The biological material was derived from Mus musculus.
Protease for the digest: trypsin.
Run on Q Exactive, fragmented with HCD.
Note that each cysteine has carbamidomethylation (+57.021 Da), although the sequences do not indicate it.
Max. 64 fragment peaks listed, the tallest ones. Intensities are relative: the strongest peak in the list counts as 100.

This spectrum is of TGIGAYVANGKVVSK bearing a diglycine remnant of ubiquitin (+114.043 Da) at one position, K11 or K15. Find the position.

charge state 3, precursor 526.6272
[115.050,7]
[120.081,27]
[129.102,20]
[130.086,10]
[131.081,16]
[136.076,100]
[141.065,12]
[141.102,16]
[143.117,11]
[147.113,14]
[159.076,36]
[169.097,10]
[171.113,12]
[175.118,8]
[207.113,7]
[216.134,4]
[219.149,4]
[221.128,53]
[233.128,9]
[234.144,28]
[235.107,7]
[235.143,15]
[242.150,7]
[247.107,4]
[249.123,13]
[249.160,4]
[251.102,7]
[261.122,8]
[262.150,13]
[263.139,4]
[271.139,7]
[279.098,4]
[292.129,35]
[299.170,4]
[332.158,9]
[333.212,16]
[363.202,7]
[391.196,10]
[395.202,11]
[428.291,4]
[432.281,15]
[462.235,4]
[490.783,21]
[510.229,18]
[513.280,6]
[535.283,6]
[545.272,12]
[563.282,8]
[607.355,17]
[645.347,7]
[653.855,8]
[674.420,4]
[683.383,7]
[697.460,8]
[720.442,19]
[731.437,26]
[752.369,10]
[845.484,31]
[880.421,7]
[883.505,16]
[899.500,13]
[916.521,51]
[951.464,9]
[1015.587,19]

The ion evidence from y2 at 234.144, y3 at 333.212 and y4 at 432.281 matches a modified K11 and not a modification on K15. Position of the modification: K11. Written out: TGIGAYVANGK[+114.0429]VVSK.

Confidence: almost certain
Peak assignments: [(129.102, "y1-H2O"), (130.086, "y1-NH3"), (131.081, "a2"), (136.076, "Imm-Y"), (141.065, "b2-H2O"), (143.117, "internal GI-CO"), (147.113, "y1"), (159.076, "b2"), (171.113, "internal GI"), (207.113, "internal AY-CO"), (216.134, "y2-H2O"), (234.144, "y2"), (235.107, "internal AY"), (235.143, "internal YV-CO"), (242.150, "internal IGA"), (263.139, "internal YV"), (292.129, "internal GAY"), (299.170, "internal GIGA"), (333.212, "y3"), (391.196, "internal GAYV"), (432.281, "y4"), (513.280, "internal NGK[+114.0429]V"), (535.283, "a6"), (545.272, "b6-H2O"), (563.282, "b6"), (645.347, "y12-NH3++"), (653.855, "y12++"), (674.420, "y5"), (731.437, "y6"), (845.484, "y7"), (899.500, "y8-NH3"), (916.521, "y8"), (1015.587, "y9")]